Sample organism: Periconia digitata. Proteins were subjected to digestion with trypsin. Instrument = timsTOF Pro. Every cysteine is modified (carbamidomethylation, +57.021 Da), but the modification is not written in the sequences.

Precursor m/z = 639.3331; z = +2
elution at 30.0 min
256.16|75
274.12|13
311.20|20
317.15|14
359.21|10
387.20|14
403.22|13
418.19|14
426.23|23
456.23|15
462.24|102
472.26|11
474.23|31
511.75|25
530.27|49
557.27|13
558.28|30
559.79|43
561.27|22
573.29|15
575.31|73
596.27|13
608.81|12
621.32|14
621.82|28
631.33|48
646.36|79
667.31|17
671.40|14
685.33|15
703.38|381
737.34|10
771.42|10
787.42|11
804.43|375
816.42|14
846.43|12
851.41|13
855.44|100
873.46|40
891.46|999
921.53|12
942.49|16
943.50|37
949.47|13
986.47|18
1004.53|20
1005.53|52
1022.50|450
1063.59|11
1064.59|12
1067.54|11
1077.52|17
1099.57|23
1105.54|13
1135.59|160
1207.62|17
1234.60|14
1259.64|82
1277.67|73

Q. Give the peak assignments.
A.
- 462.24: y3 +WTR
- 646.36: y5 +AI
- 703.38: y6 +G
- 804.43: y7 +T
- 891.46: y8 +S
- 1022.50: y9 +M
- 511.75: y9 2+
- 1135.59: y10 +L
- 256.16: b3 +AAL
- 387.20: b4 +M
- 474.23: b5 +S
- 816.42: b9
- 873.46: y8-H2O
- 456.23: b5-H2O
- 557.27: b6-H2O
- 685.33: b8-H2O
- 359.21: a4
- 472.26: int(AIWT)

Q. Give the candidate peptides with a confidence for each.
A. AALMSTGAIWTR (confidence 99%)

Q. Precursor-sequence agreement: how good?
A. Calculated m/z 639.3372 implies an error of -6.4 ppm.

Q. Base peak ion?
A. m/z 891.46 represents y8, namely the last 8 residues (STGAIWTR), charge 1+.

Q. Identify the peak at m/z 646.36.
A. The peak at m/z 646.36 belongs to y5, i.e. the last 5 residues (AIWTR), charge 1+.